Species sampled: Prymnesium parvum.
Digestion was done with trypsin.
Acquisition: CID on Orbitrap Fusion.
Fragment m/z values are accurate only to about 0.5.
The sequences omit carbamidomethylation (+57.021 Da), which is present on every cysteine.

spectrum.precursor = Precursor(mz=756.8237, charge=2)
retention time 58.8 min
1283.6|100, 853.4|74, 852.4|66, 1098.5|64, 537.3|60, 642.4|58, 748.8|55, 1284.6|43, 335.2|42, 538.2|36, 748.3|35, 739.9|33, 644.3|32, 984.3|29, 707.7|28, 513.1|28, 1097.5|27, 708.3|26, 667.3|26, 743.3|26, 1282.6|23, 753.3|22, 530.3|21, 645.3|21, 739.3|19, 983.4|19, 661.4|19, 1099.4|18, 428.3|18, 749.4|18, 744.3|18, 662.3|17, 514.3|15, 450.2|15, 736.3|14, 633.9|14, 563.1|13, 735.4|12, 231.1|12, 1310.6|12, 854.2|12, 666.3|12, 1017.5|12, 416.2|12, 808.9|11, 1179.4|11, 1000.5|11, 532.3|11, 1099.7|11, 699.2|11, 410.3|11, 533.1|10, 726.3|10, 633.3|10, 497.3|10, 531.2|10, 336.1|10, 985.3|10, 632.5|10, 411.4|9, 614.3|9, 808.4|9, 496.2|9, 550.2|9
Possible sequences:
#1 VMGQNMVSESDMGK - very strong, 99%
PTMs: none; Formula: C59H101N17O23S3; Theoretical neutral mass: 1511.6418 Da; Precursor error: -5.9 ppm; Intensity explained: 29%; Bonds covered: 9 of 13; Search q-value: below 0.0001; Species: Prymnesium parvum; Measured neutral mass: 1511.633 Da; Residues the ladder does not order: V1-M2, G3-Q4, M12-K14
Peak assignments: 852.4 y8 | 537.3 y5 | 335.2 y3 | 644.3 b6-17 | 1097.5 y10 | 743.3 b7-17 | 1282.6 y12 | 753.3 y7 | 530.3 b5 | 983.4 y9 | 661.4 b6 | 450.2 y4 | 736.3 y7-17 | 231.1 b2 | 666.3 y6 | 416.2 b4 | 633.3 a6